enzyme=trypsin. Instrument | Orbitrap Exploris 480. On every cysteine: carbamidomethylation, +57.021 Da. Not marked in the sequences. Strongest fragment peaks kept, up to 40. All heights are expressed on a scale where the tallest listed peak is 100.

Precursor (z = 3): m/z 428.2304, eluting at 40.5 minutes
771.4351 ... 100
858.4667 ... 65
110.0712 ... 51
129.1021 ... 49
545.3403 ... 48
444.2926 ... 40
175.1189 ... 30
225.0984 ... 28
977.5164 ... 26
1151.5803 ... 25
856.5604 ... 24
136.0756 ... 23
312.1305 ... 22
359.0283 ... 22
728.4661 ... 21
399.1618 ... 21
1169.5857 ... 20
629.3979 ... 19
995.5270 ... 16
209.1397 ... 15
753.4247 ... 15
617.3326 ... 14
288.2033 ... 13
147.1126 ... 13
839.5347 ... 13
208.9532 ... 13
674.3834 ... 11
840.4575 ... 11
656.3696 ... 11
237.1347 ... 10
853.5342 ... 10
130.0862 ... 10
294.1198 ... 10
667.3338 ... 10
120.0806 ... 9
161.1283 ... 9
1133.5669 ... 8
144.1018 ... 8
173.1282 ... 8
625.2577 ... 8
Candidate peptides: {"LSSHSPETGVIR": "99%"}
Error: +1.3 ppm | Cleavages seen: 9 of 11 | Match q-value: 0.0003
Marked peaks:
771.4351 y7
858.4667 y8
110.0712 Imm-H
545.3403 y5
444.2926 y4
175.1189 y1
225.0984 int. SH
977.5164 y9-18
1151.5803 y11-18
312.1305 int. SSH
399.1618 int. SSHS
1169.5857 y11
995.5270 y9
753.4247 y7-18
288.2033 y2
674.3834 y6
840.4575 y8-18
656.3696 y6-18
294.1198 int. SSH-18
173.1282 a2